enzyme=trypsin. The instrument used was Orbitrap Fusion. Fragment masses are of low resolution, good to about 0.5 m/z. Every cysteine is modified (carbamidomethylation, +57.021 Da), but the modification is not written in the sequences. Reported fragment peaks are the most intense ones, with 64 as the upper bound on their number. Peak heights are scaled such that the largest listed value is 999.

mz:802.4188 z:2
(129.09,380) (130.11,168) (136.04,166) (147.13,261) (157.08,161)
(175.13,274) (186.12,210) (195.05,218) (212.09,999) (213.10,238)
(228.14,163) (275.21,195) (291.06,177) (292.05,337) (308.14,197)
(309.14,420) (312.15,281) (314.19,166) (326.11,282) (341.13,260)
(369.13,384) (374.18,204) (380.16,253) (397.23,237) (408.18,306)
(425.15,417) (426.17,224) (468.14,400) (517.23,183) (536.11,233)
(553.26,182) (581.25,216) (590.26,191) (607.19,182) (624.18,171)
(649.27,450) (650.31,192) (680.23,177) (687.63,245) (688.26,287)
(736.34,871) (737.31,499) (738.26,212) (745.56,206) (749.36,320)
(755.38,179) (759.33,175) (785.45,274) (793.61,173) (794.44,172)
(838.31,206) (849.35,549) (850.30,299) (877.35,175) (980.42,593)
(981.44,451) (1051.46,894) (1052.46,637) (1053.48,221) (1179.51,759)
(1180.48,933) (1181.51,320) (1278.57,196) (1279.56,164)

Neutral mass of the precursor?
1602.823 Da, i.e. (m/z − 1.00728) × 2.

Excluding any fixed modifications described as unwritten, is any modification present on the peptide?
No modifications to list.

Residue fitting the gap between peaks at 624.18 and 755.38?
The residue matching the gap of 131.20 is methionine (M), residue mass 131.04.

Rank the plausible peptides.
NPNVQAMISPTYLR
Match confidence: 0.99

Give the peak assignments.
* 175.13 = y1
* 649.27 = y5
* 736.34 = y6
* 849.35 = y7
* 980.42 = y8
* 1051.46 = y9
* 1179.51 = y10
* 590.26 = y10^2
* 1278.57 = y11
* 745.56 = y13^2
* 212.09 = b2
* 326.11 = b3
* 425.15 = b4
* 553.26 = b5
* 624.18 = b6
* 755.38 = b7
* 157.08 = y1-H2O
* 195.05 = b2-NH3
* 308.14 = b3-H2O
* 309.14 = b3-NH3
* 408.18 = b4-NH3
* 536.11 = b5-NH3
* 607.19 = b6-NH3
* 397.23 = a4
* 793.61 = precursor-H2O^2
* 136.04 = immonium Y
* 650.31 = y5+i
* 737.31 = y6+i
* 981.44 = y8+i
* 1279.56 = y11+i

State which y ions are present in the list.
y1, y5, y6, y7, y8, y9, y10, y11 and y13.

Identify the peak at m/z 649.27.
The ion observed at m/z 649.27 is y5. It represents the last 5 residues (PTYLR), charge 1+.